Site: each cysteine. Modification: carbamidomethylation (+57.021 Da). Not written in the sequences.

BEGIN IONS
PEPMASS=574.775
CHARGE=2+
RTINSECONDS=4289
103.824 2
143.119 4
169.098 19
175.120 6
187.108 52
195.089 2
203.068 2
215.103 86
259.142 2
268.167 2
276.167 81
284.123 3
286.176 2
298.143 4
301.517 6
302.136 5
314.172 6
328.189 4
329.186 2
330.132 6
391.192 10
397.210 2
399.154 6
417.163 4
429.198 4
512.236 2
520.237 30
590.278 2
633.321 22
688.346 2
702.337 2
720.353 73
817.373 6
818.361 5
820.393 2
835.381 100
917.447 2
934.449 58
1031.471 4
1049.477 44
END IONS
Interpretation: VDVDSIEDTR [near certain]
Modified residues: none
Calculated mass: 1147.5357 Da
Matched intensity: 91%
Bond coverage: 9 of 9
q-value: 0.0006
Protein's organism: Gallus gallus
Order not shown by the fragments: none
Explained peaks:
175.120 → y1
276.167 → y2
391.192 → y3
520.237 → y4
633.321 → y5
720.353 → y6
835.381 → y7
934.449 → y8
1049.477 → y9
215.103 → b2
314.172 → b3
429.198 → b4
259.142 → y2-NH3
702.337 → y6-H2O
817.373 → y7-H2O
818.361 → y7-NH3
1031.471 → y9-H2O
187.108 → a2
286.176 → a3
203.068 → internal DS
284.123 → internal VDS-H2O
302.136 → internal VDS
330.132 → internal DVD
417.163 → internal DVDS

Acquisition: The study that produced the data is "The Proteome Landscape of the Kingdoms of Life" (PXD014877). Recorded for this sample: organism: Gallus gallus; fraction: high-pH fraction 7. The protein sample was treated with trypsin for digestion. The measurements used Q Exactive as the mass spectrometer and HCD for fragmentation.